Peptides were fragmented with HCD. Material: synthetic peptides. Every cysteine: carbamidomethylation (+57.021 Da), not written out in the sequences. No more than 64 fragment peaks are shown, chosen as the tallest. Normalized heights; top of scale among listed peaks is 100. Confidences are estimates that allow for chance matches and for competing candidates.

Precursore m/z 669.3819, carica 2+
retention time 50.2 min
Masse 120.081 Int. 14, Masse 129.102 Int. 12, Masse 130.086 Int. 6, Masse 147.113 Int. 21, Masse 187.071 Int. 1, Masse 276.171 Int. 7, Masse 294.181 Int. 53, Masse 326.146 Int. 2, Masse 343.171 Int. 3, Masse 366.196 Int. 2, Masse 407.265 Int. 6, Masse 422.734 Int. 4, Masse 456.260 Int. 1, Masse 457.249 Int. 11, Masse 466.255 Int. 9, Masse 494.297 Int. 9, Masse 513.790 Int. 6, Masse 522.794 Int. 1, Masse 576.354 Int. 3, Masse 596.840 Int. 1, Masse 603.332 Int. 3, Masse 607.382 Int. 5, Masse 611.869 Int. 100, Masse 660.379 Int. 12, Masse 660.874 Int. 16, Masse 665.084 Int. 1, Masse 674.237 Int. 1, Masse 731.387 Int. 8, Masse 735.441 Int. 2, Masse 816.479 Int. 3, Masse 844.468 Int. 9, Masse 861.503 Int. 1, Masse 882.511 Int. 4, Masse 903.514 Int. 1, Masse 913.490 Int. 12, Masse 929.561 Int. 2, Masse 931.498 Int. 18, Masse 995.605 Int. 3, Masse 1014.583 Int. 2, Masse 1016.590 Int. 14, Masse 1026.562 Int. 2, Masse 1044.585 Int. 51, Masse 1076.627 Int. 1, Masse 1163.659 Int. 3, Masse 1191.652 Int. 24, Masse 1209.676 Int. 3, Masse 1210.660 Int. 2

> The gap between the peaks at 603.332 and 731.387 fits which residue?
Taking the difference yields 128.055, in agreement with glutamine (Q), residue mass 128.059.

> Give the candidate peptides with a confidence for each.
DARIFQLSIFK
Conf.: very high, 99%
Other candidates: none found

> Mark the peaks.
120.081 imm(F)
129.102 y1-18
130.086 y1-17
147.113 y1
187.071 b2
276.171 y2-18
294.181 y2
326.146 b3-17
343.171 b3
366.196 b6^2
407.265 y3
422.734 b7^2
456.260 b4
457.249 b8-18^2
466.255 b8^2
494.297 y4
513.790 b9-18^2
522.794 b9^2
576.354 y9^2
603.332 b5
607.382 y5
611.869 y10^2
660.379 p-18^2
660.874 p-17^2
731.387 b6
735.441 y6
816.479 a7
844.468 b7
882.511 y7
913.490 b8-18
931.498 b8
995.605 y8
1016.590 a9
1026.562 b9-18
1044.585 b9
1163.659 a10
1191.652 b10

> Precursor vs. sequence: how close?
Calculated m/z 669.3824 implies an error of -0.8 ppm.

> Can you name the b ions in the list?
b2, b3, b4, b5, b6, b7, b8, b9 and b10.

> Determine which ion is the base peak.
m/z: 611.869 | Ion: y10^2 | Description: the last 10 residues (ARIFQLSIFK), charge 2+